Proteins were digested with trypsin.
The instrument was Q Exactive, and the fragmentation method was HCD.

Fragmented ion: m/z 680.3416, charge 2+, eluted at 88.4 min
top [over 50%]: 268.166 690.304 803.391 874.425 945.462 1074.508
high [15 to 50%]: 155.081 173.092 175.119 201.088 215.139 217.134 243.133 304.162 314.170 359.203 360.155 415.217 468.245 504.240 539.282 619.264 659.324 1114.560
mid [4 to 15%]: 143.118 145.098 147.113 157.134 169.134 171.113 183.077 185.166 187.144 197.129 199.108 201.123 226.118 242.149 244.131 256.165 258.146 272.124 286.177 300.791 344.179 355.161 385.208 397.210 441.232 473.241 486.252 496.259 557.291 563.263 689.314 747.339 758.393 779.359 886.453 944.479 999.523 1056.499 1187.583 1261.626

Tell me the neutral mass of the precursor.
The neutral mass is 1358.669 Da, from (m/z − 1.00728) × 2.

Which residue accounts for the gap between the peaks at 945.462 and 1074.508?
The distance between the peaks is 129.046, which fits the residue mass of glutamate (E), 129.043.

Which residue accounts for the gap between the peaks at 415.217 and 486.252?
The separation is 71.035, consistent with alanine (A) at residue mass 71.037.

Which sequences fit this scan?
{"ATLEAAIADAEQ[Deamidated]R": "very strong, 99%"}

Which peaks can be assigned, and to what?
a2 = 145.098 | b2-H2O = 155.081 | b2 = 173.092 | y1 = 175.119 | int. EA-H2O = 183.077 | int. TL-CO = 187.144 | int. TL-H2O = 197.129 | int. EA = 201.088 | int. TL = 215.139 | int. LE = 243.133 | int. AAI = 256.165 | b3-H2O = 268.166 | int. EAA = 272.124 | b3 = 286.177 | y2 = 304.162 | int. LEA = 314.170 | int. TLE = 344.179 | int. LEAA = 385.208 | b4-H2O = 397.210 | b4 = 415.217 | b5-H2O = 468.245 | y9²⁺ = 473.241 | b5 = 486.252 | y4 = 504.240 | b6-H2O = 539.282 | b6 = 557.291 | y5 = 619.264 | y6 = 690.304 | y7 = 803.391 | y8 = 874.425 | y9 = 945.462 | y10-H2O = 1056.499 | y10 = 1074.508 | y11 = 1187.583

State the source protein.
Keratin, type II cytoskeletal 8 (Krt8, Q10758), residues 329 to 341; it is shared, with other genes numbering 1.

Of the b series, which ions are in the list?
b2, b3, b4, b5 and b6.

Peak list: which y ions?
y1, y2, y4, y5, y6, y7, y8, y9, y10 and y11.

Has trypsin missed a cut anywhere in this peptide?
Count: 0.